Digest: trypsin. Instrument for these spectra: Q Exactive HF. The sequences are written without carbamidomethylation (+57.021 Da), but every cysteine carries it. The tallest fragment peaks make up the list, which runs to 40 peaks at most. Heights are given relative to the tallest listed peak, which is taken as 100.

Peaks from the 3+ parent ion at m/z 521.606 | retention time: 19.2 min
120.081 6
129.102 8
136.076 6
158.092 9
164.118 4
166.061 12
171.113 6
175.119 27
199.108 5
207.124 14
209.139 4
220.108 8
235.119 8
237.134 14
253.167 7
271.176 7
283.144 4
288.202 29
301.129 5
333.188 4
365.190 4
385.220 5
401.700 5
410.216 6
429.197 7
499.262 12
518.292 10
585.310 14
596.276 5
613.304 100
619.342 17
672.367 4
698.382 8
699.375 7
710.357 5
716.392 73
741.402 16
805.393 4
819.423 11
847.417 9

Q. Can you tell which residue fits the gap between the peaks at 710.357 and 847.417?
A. Measured gap 137.060 versus residue mass 137.059: a match to histidine (H).

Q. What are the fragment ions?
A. y1 +R at 175.12 | y2 +L at 288.20 | y4 +TE at 518.29 | y5 +T at 619.34 | y6 +P at 716.39 | b3 +LRD at 385.22 | b4 +N at 499.26 | b5 +N at 613.30 | b6 +P at 710.36 | b7 +H at 847.42 | y1-17 at 158.09 | y2-17 at 271.18 | y6-18 at 698.38 | b2-17 at 253.17 | b5-17 at 596.28 | a5 at 585.31 | a7 at 819.42 | internal PT-28 at 171.11 | internal PT at 199.11 | internal PH-28 at 207.12 | internal PH at 235.12 | internal PTTE at 429.20

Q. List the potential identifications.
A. LRDNNPHPTTELR - 0.99

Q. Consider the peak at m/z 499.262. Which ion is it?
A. The signal at m/z 499.262 corresponds to b4, namely the first 4 residues (LRDN), charge 1+.